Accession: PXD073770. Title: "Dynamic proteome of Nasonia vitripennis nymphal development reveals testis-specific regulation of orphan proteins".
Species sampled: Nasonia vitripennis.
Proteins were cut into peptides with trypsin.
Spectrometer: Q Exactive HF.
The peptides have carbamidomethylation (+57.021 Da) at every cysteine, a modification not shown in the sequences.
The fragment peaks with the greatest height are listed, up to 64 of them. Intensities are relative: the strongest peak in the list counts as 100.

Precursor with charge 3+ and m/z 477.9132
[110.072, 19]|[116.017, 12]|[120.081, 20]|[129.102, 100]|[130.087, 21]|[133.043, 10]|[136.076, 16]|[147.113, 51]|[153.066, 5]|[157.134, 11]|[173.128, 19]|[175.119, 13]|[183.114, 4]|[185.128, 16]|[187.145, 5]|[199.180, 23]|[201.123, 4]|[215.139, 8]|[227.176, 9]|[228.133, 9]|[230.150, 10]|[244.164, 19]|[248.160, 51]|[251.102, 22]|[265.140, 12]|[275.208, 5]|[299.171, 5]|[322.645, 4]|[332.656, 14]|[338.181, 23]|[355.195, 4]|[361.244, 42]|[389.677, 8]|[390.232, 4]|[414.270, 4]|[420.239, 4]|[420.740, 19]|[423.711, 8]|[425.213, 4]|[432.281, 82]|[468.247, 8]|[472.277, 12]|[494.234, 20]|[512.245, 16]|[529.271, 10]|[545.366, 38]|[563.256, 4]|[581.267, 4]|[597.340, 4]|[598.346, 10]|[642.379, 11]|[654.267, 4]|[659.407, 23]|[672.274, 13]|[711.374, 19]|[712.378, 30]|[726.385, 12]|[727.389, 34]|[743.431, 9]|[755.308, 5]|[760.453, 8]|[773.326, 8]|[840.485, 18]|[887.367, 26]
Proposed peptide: SLHSSCTNIALTK (confidence 99%)
Chemical formula: C59H102N18O21S
Calculated mass: 1430.7188 Da
Error: -0.7 ppm
Intensity explained: 64%
Measured neutral mass: 1430.718 Da
Order not shown by the fragments: S1-L2
Fragment assignments:
110.07	immonium H
129.10	y1-H2O+
130.09	y1-NH3+
133.04	immonium C(cam)
147.11	y1+
157.13	int IA-CO
173.13	a2+
183.11	b2-H2O+
185.13	int IA
187.15	int LT-CO
201.12	b2+
215.14	int LT
228.13	int NI
230.15	y2-H2O+
248.16	y2+
299.17	int NIA
338.18	b3+
361.24	y3+
414.27	y4-H2O+
425.21	b4+
432.28	y4+
494.23	b5-H2O+
512.25	b5+
545.37	y5+
642.38	y6-NH3+
654.27	b6-H2O+
659.41	y6+
672.27	b6+
743.43	y7-NH3+
755.31	b7-H2O+
760.45	y7+
773.33	b7+
887.37	b8+